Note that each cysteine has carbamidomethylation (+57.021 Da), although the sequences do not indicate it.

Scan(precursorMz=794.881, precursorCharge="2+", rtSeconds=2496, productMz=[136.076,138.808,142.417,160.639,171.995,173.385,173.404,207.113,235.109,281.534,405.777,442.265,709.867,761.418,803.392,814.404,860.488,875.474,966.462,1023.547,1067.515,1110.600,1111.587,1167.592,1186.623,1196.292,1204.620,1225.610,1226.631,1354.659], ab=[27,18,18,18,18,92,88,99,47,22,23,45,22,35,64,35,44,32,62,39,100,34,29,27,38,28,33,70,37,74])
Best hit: SFEDSYVDWVLTK
How sure: 99%
Modifications: none | Theoretical neutral mass: 1587.7457 Da | Intensity explained: 36% | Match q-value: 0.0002 | Organism: Ferrimicrobium acidiphilum | Order not shown by the fragments: S1-F2, D8-K13
Assigned peaks: 761.418 y6, 860.488 y7, 1023.547 y8, 1110.600 y9, 1225.610 y10, 1354.659 y11, 235.109 b2, 207.113 a2, 136.076 immonium Y

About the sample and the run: This sample is of Ferrimicrobium acidiphilum DSM 19497 origin. Enzyme used for proteolysis: trypsin. Fragmentation was carried out by HCD, with Orbitrap Fusion as the instrument.